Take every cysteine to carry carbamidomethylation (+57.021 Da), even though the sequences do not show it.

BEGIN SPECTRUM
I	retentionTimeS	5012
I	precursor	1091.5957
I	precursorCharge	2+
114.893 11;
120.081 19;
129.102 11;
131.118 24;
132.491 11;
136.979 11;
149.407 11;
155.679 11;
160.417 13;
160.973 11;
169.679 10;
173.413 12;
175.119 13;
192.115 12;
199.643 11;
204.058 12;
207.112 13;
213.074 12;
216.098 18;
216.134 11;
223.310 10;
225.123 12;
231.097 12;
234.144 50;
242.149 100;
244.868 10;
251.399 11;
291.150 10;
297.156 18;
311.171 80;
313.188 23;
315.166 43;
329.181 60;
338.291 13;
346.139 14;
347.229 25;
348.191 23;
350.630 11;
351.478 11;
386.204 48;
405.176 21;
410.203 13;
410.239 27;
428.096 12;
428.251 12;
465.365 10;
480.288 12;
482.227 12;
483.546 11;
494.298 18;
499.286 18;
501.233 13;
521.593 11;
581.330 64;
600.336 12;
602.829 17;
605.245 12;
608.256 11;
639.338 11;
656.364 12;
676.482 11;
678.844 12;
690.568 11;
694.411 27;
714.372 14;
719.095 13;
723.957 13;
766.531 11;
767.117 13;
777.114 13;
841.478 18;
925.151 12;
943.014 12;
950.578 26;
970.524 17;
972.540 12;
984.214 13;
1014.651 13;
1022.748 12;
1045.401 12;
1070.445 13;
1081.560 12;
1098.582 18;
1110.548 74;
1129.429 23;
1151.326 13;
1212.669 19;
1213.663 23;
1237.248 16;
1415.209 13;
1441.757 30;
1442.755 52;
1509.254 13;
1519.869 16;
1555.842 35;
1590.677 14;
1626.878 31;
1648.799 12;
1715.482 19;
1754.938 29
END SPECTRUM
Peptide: LQSVQALTEIQEFISFISK isolated at M+1 (80%); alternatively LQSVQALTEIQ[+0.9840]EFISFISK (10%)
The 1 Da shift has two readings: isotope or deamidation.
Source protein: DNA-dependent protein kinase catalytic subunit (PRKDC, P78527) | Location: 3129-3147 | Organism: Homo sapiens
Matched peaks, taking the likeliest candidate: 120.08 -> imm F | 129.10 -> y(1)-H2O+ | 216.13 -> y(2)-H2O+ | 225.12 -> b(2)-NH3+ | 234.14 -> y(2)+ | 242.15 -> b(2)+ | 297.16 -> internal QSV-H2O | 311.17 -> b(3)-H2O+ | 313.19 -> internal QAL | 315.17 -> internal QSV | 329.18 -> b(3)+ | 347.23 -> y(3)+ | 348.19 -> internal FIS | 386.20 -> internal SVQA | 405.18 -> internal QEF | 410.24 -> b(4)-H2O+ | 428.25 -> b(4)+ | 494.30 -> y(4)+ | 581.33 -> y(5)+ | 694.41 -> y(6)+ | 841.48 -> b(8)+ | 970.52 -> b(9)+ | 1081.56 -> y(9)-NH3+ | 1098.58 -> y(9)+ | 1441.76 -> y(12)+ | 1442.76 -> y(12)+ isotope

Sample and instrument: Sample organism: Homo sapiens. The sample: clinical group: histologically normal; time: adult; material: ovary; extract: SDS-PAGE gel protein fractionation; method: gel fractionation, LTQ Orbitrap Elite; fraction: 03. The peptides result from digestion with trypsin. Fragmentation was carried out by HCD.